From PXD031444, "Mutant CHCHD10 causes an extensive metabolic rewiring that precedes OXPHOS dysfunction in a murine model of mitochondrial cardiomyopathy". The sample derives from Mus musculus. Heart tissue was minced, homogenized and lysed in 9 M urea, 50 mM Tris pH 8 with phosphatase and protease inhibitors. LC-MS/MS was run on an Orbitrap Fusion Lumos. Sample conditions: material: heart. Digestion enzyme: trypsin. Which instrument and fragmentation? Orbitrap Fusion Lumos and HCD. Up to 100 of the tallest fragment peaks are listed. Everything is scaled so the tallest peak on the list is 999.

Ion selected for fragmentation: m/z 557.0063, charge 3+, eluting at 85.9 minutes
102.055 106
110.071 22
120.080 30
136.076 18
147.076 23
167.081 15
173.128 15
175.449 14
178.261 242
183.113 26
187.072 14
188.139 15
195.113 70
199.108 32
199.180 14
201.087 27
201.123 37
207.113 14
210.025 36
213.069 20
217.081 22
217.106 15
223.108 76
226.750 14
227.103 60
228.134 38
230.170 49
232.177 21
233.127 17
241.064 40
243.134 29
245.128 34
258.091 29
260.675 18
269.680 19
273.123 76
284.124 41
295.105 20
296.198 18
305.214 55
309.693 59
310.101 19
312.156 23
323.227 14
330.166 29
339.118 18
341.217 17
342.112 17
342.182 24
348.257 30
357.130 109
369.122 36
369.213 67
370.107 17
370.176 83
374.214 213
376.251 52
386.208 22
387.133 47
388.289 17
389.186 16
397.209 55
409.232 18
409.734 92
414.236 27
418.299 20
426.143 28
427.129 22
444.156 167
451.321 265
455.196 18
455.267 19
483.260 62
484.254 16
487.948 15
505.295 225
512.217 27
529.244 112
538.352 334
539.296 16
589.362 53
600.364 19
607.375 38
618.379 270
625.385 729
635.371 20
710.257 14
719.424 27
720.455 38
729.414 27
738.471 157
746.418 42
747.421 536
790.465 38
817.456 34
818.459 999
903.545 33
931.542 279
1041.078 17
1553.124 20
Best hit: [TMTpro]-AELEALLSSK[TMTpro] (0.99)
Modified residues: a TMTpro tag on the N-terminus and a TMTpro tag on K10
Theoretical neutral mass: 1667.9955 Da
Error: +1.0 ppm
Protein's organism: Mus musculus
Measured neutral mass: 1667.997 Da
Peak identities:
ion	m/z
b5	818.46
y3	625.39
b4	747.42
y2	538.35
b6	931.54
b3	618.38
y1	451.32
b2	505.30
y4	738.47
imm. E	102.06
tag ion	305.21
b1	376.25
y4-H2O	720.46
y3-H2O	607.38
a5	790.47
int LS	201.12
a6	903.55
a1	348.26
int EL	243.13
a4	719.42
b4-H2O	729.41
int EA	201.09
int LS-H2O	183.11
b3-H2O	600.36
y2 2+	269.68
y2-H2O 2+	260.68
int LS-CO	173.13